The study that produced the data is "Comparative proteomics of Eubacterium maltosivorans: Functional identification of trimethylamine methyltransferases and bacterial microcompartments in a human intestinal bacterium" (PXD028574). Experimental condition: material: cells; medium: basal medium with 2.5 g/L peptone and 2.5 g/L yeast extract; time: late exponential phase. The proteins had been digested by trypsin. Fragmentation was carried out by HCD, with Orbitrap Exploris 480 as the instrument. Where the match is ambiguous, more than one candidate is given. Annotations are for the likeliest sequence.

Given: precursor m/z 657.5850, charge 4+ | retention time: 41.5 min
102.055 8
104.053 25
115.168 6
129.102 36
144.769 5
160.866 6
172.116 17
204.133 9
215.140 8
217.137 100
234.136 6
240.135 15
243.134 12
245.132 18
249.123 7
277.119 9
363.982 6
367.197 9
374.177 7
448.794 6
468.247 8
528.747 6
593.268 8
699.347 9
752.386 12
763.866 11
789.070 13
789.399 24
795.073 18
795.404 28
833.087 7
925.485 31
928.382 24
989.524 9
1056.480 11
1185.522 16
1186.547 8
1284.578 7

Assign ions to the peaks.
217.137 [a2], 129.102 [y1-18], 925.485 [y16^2], 795.404 [y20^3+i], 104.053 [Imm-M], 928.382 [y8], 245.132 [b2], 795.073 [y20^3], 1185.522 [y10], 243.134 [internal IE], 1056.480 [y9], 763.866 [y13^2], 277.119 [internal EF], 989.524 [y17^2], 367.197 [y3], 204.133 [y2], 699.347 [y12^2], 593.268 [y10^2], 215.140 [internal IE-28], 102.055 [Imm-E], 468.247 [y4], 374.177 [b3], 249.123 [internal EF-28], 1284.578 [y11], 528.747 [y9^2]

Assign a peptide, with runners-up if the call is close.
MIEFEKPIIEIVEKSEDETYGK
Confidence: 0.99

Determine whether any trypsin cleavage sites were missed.
The chain stayed uncut after K14, which makes 1.

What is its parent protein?
DNA-directed RNA polymerase subunit alpha (rpoA, A0A4P9CA72), residues 1 to 22.

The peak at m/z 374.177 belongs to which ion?
The peak at m/z 374.177 comes from b3, that is, the first 3 residues (MIE), charge 1+.

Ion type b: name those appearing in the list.
b2 and b3.